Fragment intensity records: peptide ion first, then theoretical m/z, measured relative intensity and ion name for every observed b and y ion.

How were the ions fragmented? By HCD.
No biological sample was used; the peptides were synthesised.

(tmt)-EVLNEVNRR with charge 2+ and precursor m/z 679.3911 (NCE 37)
175.119 100 y1
331.220 20 y2
359.213 37 b1
458.281 29 b2
500.288 6 y8 2+
544.331 5 y4
571.365 23 b3
592.335 17 b8 2+
673.374 3 y5
685.408 24 b4
814.451 54 b5
900.501 5 y7
913.519 21 b6
999.569 10 y8
1027.562 23 b7
1183.663 43 b8

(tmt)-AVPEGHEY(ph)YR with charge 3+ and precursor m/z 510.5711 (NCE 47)
175.119 23 y1
301.207 86 b1
338.182 6 y2
400.276 100 b2
410.729 3 b6 2+
424.160 6 y5 2+
452.671 1 y6 2+
475.251 1 b7 2+
497.328 1 b3
581.212 13 y3
626.371 11 b4
683.393 9 b5
710.255 17 y4
847.313 2 y5
904.335 3 y6

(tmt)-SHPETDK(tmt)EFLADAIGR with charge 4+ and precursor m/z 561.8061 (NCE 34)
175.119 5 y1
227.634 7 b2 2+
232.140 5 y2
276.161 1 b3 2+
317.202 15 b1
340.682 29 b4 2+
345.224 7 y3
391.206 3 b5 2+
416.262 30 y4
418.568 13 b7 3+
448.719 8 b6 2+
454.261 100 b2
461.582 57 b8 3+
510.605 39 b9 3+
531.289 28 y5
548.300 19 b10 3+
571.979 5 b11 3+
597.654 40 y14 3+
602.326 44 y6
610.321 9 b12 3+
627.348 3 b7 2+
634.000 1 b13 3+
674.893 11 y10 2+
680.357 1 b4
691.869 8 b8 2+
715.410 19 y7
732.406 10 y11 2+
765.404 7 b9 2+
782.930 34 y12 2+
821.946 1 b10 2+
847.452 8 y13 2+
862.478 8 y8
895.978 4 y14 2+
991.521 3 y9

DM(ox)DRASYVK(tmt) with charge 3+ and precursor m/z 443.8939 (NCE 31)
238.176 4 y2 2+
263.070 2 b2
267.602 1 b4 2+
346.637 4 b6 2+
376.276 100 y1
475.344 42 y2
476.793 4 y6 2+
534.198 2 b4
534.306 17 y7 2+
605.235 4 b5
638.407 8 y3
692.267 21 b6
725.440 1 y4
855.330 24 b7

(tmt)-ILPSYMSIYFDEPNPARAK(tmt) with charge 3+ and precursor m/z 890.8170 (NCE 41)
343.254 100 b1
376.276 26 y1
386.256 4 y5 2+
447.313 18 y2
456.338 53 b2
491.803 40 y7 2+
556.325 26 y8 2+
640.423 11 b4
768.904 5 y11 2+
771.504 12 y5
803.486 19 b5
934.527 8 b6
982.600 22 y7
1021.559 13 b7
1111.642 13 y8
1226.669 5 y9
1536.801 6 y11

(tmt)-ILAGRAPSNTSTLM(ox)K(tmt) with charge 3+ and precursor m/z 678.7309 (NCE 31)
318.701 8 y3 2+
343.254 92 b1
370.753 42 b5 2+
376.276 58 y1
406.271 25 b6 2+
456.338 42 b2
498.314 8 b8 2+
523.311 42 y2
527.375 25 b3
555.335 25 b9 2+
605.859 25 b10 2+
636.395 25 y3
649.375 50 b11 2+
699.899 50 b12 2+
737.443 17 y4
740.498 17 b5
754.409 17 y12 2+
756.441 50 b13 2+
789.927 42 y13 2+
824.475 33 y5
829.958 17 b14 2+
846.469 100 y14 2+
925.523 8 y6
1223.650 17 y9

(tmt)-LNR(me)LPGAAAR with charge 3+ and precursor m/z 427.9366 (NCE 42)
175.119 63 y1
246.156 5 y2
271.656 13 y6 2+
314.211 16 b3 2+
343.254 100 b1
370.753 3 b4 2+
388.230 9 y4
413.256 1 y8 2+
445.252 43 y5
447.790 17 b6 2+
457.297 78 b2
470.278 4 y9 2+
483.308 26 b7 2+
518.827 7 b8 2+
542.305 100 y6
655.389 14 y7
965.609 2 b7